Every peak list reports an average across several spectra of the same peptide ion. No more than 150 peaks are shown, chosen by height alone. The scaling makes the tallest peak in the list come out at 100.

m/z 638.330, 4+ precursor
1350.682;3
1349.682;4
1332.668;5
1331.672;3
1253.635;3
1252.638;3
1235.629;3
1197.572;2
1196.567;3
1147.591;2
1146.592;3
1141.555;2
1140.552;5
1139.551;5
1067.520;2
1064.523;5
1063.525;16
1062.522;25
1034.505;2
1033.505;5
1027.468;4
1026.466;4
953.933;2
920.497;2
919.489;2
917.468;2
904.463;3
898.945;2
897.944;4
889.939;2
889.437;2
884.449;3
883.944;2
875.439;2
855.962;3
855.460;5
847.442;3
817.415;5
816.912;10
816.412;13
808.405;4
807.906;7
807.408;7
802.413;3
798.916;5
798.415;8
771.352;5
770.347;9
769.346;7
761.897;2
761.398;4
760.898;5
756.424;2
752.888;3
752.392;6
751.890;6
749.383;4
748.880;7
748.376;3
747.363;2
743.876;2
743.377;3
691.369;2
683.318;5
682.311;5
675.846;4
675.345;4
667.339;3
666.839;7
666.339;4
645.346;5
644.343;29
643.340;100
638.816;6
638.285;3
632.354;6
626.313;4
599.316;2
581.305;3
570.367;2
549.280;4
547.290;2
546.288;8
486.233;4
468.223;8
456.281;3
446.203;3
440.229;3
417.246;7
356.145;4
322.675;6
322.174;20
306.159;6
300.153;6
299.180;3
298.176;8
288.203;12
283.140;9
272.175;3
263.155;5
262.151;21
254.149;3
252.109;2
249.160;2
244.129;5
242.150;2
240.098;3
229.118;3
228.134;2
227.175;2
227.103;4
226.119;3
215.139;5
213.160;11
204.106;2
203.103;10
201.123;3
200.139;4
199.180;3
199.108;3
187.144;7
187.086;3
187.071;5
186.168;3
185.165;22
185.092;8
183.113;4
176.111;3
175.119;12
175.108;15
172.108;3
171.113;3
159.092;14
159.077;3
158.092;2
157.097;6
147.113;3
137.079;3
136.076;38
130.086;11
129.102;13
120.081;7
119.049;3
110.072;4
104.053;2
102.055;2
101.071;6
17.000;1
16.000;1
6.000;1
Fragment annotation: {"175.12": "y1", "288.20": "y2", "417.25": "y3", "546.29": "y4", "643.34": "y5", "322.17": "y5^2+", "756.42": "y6", "919.49": "y7", "187.07": "b2", "300.15": "b3", "486.23": "b4", "599.32": "b5", "1235.63": "b10", "1349.68": "b11", "675.35": "b11^2+", "816.41": "b14^2+", "897.94": "b15^2+", "158.09": "y1-NH3", "626.31": "y5-NH3", "468.22": "b4-H2O", "581.31": "b5-H2O", "1331.67": "b11-H2O", "1332.67": "b11-NH3", "666.34": "b11-H2O^2+", "743.38": "b13-H2O^2+", "807.41": "b14-H2O^2+", "889.44": "b15-NH3^2+", "102.06": "a1", "159.08": "a2", "171.11": "int(GI)", "199.11": "int(PE-CO)", "227.10": "int(PE)", "252.11": "int(HN)", "283.14": "int(PGQ)", "356.15": "int(PEE)", "446.20": "int(PGQY)", "101.07": "imm Q", "110.07": "imm H", "136.08": "imm Y", "159.09": "imm W", "137.08": "imm Y isotope", "322.68": "y5^2+ isotope", "547.29": "y4 isotope", "644.34": "y5 isotope", "645.35": "y5 2nd isotope", "666.84": "b11-H2O^2+ isotope", "667.34": "b11-H2O^2+ 2nd isotope", "675.85": "b11^2+ isotope", "743.88": "b13-H2O^2+ isotope", "807.91": "b14-H2O^2+ isotope", "808.41": "b14-H2O^2+ 2nd isotope", "816.91": "b14^2+ isotope", "817.42": "b14^2+ 2nd isotope", "889.94": "b15-NH3^2+ isotope", "920.50": "y7 isotope", "1350.68": "b11 isotope"}
Possible sequences:
* EGIWIEKLEHNPGQYIPEELR 99%
Modifications: none | Molecular formula: C116H176N30O35 | Bonds covered: 13 of 20 | Residues the ladder does not order: E1-G2, E6-H10, P12-Q14

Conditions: In terms of species, the sample is from Escherichia coli. Fragment ions were generated by HCD.